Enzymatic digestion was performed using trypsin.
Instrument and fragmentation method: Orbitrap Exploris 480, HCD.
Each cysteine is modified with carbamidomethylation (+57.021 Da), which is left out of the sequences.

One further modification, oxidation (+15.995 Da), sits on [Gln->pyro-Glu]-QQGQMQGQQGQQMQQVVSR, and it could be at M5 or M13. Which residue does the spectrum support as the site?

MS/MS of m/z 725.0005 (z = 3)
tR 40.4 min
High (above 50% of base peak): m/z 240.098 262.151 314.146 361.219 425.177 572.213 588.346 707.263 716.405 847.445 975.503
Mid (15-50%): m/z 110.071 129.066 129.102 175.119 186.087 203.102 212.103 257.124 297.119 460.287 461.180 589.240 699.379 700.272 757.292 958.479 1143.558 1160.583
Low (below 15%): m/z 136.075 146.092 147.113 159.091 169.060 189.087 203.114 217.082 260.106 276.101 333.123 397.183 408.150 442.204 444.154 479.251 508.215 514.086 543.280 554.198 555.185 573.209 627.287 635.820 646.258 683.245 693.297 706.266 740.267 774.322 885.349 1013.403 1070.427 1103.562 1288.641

With the modification on M5 there is a fit to b5 at 572.213, y7 at 847.445 and y8 at 975.503; with it on M13 there is not. The site is M5, and the peptide is written [Gln->pyro-Glu]-QQGQM[Oxidation]QGQQGQQMQQVVSR.

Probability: 99%
Interpreted peaks:
- 175.119: y1
- 186.087: internal QG
- 212.103: a2
- 240.098: b2
- 257.124: internal QQ
- 260.106: internal QM
- 262.151: y2
- 276.101: internal QM[Oxidation]
- 297.119: b3
- 314.146: internal QGQ
- 333.123: internal GQM[Oxidation]
- 361.219: y3
- 397.183: a4
- 408.150: b4-NH3
- 425.177: b4
- 442.204: internal QGQQ
- 460.287: y4
- 461.180: internal QGQM[Oxidation]
- 479.251: y8-H2O(2+)
- 508.215: b5-CH4SO
- 543.280: y9-H2O(2+)
- 554.198: b5-H2O
- 555.185: b5-NH3
- 572.213: b5
- 588.346: y5
- 635.820: y11-H2O(2+)
- 683.245: b6-NH3
- 693.297: b7-CH4SO
- 699.379: y6-NH3
- 700.272: b6
- 716.405: y6
- 740.267: b7-NH3
- 757.292: b7
- 847.445: y7
- 885.349: b8
- 958.479: y8-NH3
- 975.503: y8
- 1013.403: b9
- 1070.427: b10
- 1103.562: y9
- 1143.558: y10-NH3
- 1160.583: y10
- 1288.641: y11